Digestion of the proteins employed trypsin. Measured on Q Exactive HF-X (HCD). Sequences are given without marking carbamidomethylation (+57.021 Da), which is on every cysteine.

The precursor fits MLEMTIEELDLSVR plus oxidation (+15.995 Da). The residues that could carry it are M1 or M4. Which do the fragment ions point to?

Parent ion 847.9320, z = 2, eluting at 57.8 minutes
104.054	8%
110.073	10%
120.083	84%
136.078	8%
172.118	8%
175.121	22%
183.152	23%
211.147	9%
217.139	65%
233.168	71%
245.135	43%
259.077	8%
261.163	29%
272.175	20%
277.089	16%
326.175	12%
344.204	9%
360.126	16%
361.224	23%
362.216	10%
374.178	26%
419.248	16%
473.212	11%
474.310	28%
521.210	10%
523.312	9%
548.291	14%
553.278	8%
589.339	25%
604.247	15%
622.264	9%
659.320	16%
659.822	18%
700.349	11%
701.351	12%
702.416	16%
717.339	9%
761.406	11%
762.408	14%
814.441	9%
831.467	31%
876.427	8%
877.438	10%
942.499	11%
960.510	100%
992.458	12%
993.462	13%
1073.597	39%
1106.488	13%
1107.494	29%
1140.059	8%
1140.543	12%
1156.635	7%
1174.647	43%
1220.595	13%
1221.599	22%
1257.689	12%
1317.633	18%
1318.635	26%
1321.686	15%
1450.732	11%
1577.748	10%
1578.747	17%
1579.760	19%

The peptide is MLEM[Oxidation]TIEELDLSVR; the site is M4. Ion evidence (b(2) at 245.135, b(3) at 374.178 and y(11) at 1321.686) fits M4, not M1.

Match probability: 99%
Ion assignments: {"175.121": "y(1)", "361.224": "y(3)", "474.310": "y(4)", "589.339": "y(5)", "702.416": "y(6)", "831.467": "y(7)", "960.510": "y(8)", "1073.597": "y(9)", "1174.647": "y(10)", "1321.686": "y(11)", "1450.732": "y(12)", "245.135": "b(2)", "374.178": "b(3)", "622.264": "b(5)", "814.441": "y(7)-NH3", "942.499": "y(8)-H2O", "1156.635": "y(10)-H2O", "1257.689": "y(11)-CH4SO", "717.339": "b(6)-H2O", "217.139": "a(2)", "259.077": "internal EM[Oxidation]-H2O", "277.089": "internal EM[Oxidation]", "104.054": "imm. M"}